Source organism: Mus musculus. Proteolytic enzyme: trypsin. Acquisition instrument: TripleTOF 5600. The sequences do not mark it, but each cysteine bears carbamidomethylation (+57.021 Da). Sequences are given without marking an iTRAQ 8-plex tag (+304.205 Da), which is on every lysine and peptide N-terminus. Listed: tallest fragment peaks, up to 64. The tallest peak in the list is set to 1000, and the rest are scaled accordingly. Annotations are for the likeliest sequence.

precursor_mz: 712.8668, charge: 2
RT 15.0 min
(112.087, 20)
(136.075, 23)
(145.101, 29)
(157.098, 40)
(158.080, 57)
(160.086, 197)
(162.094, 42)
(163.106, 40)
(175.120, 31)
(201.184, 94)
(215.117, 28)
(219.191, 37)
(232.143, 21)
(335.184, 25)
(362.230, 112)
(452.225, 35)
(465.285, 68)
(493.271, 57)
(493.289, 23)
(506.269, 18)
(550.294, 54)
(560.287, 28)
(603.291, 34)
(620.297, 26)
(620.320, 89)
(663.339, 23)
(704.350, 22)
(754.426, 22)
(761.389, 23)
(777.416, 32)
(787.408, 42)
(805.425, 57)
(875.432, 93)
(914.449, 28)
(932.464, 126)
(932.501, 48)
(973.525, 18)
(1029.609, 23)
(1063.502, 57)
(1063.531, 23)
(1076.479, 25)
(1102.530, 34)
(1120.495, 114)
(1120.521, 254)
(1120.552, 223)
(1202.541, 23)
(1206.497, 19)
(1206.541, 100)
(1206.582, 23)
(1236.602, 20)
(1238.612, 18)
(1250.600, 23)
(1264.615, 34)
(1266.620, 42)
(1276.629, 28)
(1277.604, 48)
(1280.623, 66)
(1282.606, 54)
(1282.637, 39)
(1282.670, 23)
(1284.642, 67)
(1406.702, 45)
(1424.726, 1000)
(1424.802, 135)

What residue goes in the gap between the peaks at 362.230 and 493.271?
A gap of 131.041 fits methionine (M), residue mass 131.040.

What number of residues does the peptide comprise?
Number of residues: 12.

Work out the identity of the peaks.
112.087 [imm R-17], 136.075 [imm Y], 175.120 [y1], 215.117 [y2-17], 232.143 [y2], 362.230 [b1], 452.225 [y4], 465.285 [a2], 493.271 [b2], 550.294 [b3], 603.291 [y6-17], 620.320 [y6], 704.350 [parent-17^2], 787.408 [b6-18], 805.425 [b6], 875.432 [y9], 914.449 [y10-18], 932.464 [y10], 973.525 [b8], 1063.502 [y11], 1250.600 [b11], 1424.726 [parent]

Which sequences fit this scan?
GMGPGTPAGYGR - 99%

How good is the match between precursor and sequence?
Against the calculated m/z of 712.8665, the error is +0.4 ppm.

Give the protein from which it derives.
Splicing factor, proline- and glutamine-rich (Sfpq, Q8VIJ6), residues 674 to 685.

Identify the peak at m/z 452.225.
The m/z 452.225 peak is y4, meaning the last 4 residues (GYGR), charge 1+.